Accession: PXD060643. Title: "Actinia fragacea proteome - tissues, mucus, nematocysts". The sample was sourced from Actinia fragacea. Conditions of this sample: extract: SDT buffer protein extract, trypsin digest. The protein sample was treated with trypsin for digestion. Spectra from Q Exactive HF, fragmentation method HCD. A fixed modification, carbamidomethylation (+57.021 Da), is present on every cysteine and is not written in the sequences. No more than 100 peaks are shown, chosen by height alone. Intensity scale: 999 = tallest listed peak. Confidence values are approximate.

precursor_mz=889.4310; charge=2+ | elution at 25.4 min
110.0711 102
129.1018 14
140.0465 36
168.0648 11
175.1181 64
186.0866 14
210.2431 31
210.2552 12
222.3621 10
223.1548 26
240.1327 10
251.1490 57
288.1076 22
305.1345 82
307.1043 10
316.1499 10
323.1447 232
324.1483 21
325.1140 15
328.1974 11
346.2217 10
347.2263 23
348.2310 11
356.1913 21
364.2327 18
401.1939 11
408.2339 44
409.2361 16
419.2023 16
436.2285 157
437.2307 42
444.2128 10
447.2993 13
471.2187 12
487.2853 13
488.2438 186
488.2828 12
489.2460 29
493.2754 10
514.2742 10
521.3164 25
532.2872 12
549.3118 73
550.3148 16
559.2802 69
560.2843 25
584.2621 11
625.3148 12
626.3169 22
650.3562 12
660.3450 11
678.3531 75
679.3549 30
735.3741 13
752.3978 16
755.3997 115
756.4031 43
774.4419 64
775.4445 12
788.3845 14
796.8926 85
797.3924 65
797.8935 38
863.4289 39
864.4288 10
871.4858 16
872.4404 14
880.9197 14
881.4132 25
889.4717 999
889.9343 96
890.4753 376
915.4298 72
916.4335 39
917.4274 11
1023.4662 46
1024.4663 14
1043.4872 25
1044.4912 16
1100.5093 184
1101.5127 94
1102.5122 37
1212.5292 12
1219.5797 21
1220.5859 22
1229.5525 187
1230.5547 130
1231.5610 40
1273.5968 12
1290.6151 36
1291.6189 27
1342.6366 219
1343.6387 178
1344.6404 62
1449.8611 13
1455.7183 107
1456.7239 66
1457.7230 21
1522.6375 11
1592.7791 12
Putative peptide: GQHLLEGQCPVAPSER
Assignment confidence: high, 99%
Mods: only the fixed ones | Elemental formula: C74H120N24O25S | Mass error: -5.8 ppm | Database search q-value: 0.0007 | Neutral mass: 1776.847 Da
Fragment annotation:
| m/z | ion |
|---|---|
| 175.1181 | y1 |
| 488.2438 | y4 |
| 559.2802 | y5 |
| 755.3997 | y7 |
| 915.4298 | y8 |
| 1043.4872 | y9 |
| 1100.5093 | y10 |
| 1229.5525 | y11 |
| 1342.6366 | y12 |
| 1455.7183 | y13 |
| 1592.7791 | y14 |
| 796.8926 | y14++ |
| 186.0866 | b2 |
| 323.1447 | b3 |
| 436.2285 | b4 |
| 549.3118 | b5 |
| 678.3531 | b6 |
| 735.3741 | b7 |
| 863.4289 | b8 |
| 1023.4662 | b9 |
| 1219.5797 | b11 |
| 1290.6151 | b12 |
| 471.2187 | y4-NH3 |
| 1212.5292 | y11-NH3 |
| 788.3845 | y14-NH3++ |
| 305.1345 | b3-H2O |
| 419.2023 | b4-NH3 |
| 532.2872 | b5-NH3 |
| 660.3450 | b6-H2O |
| 1273.5968 | b12-NH3 |
| 408.2339 | a4 |
| 521.3164 | a5 |
| 650.3562 | a6 |
| 880.9197 | parent-NH3++ |
| 223.1548 | int. HL-CO |
| 251.1490 | int. HL |
| 364.2327 | int. HLL |
| 493.2754 | int. HLLE |
| 110.0711 | imm(H) |
| 324.1483 | b3 iso1 |
| 409.2361 | a4 iso1 |
| 437.2307 | b4 iso1 |
| 489.2460 | y4 iso1 |
| 550.3148 | b5 iso1 |
| 560.2843 | y5 iso1 |
| 679.3549 | b6 iso1 |
| 756.4031 | y7 iso1 |
| 797.3924 | y14++ iso1 |
| 797.8935 | y14++ iso2 |
| 864.4288 | b8 iso1 |
| 916.4335 | y8 iso1 |
| 1024.4663 | b9 iso1 |
| 1044.4912 | y9 iso1 |
| 1101.5127 | y10 iso1 |
| 1102.5122 | y10 iso2 |
| 1220.5859 | b11 iso1 |
| 1230.5547 | y11 iso1 |
| 1231.5610 | y11 iso2 |
| 1291.6189 | b12 iso1 |
| 1343.6387 | y12 iso1 |
| 1344.6404 | y12 iso2 |
| 1456.7239 | y13 iso1 |
| 1457.7230 | y13 iso2 |